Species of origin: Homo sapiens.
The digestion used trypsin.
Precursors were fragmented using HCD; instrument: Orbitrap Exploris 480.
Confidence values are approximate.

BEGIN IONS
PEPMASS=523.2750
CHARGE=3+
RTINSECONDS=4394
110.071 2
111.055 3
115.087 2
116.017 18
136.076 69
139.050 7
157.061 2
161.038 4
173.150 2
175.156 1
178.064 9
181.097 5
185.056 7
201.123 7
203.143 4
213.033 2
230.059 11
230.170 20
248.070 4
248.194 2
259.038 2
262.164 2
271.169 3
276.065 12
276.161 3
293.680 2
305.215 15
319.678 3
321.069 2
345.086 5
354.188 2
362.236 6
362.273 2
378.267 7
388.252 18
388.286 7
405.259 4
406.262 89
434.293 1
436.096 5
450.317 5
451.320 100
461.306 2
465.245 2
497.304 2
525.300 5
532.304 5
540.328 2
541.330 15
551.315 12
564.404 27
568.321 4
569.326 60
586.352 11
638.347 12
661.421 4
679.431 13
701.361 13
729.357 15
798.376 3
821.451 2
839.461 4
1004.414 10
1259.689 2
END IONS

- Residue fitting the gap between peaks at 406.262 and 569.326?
  Measured gap 163.064 versus residue mass 163.063: a match to tyrosine (Y).

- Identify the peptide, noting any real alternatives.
  (tmtpro)-TYC(cam)C(cam)DLK(tmtpro)
P(correct): 99%

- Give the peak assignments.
  136.076 is immonium Y, 248.070 is internal C(cam)D-CO, 276.065 is internal C(cam)D, 305.215 is whole tag, 321.069 is internal C(cam)C(cam), 378.267 is a1, 406.262 is b1, 434.293 is y1-NH3, 436.096 is internal C(cam)C(cam)D, 451.320 is y1, 541.330 is a2, 551.315 is b2-H2O, 564.404 is y2, 569.326 is b2, 661.421 is y3-H2O, 679.431 is y3, 701.361 is a3, 729.357 is b3, 821.451 is y4-H2O, 839.461 is y4, 1004.414 is b5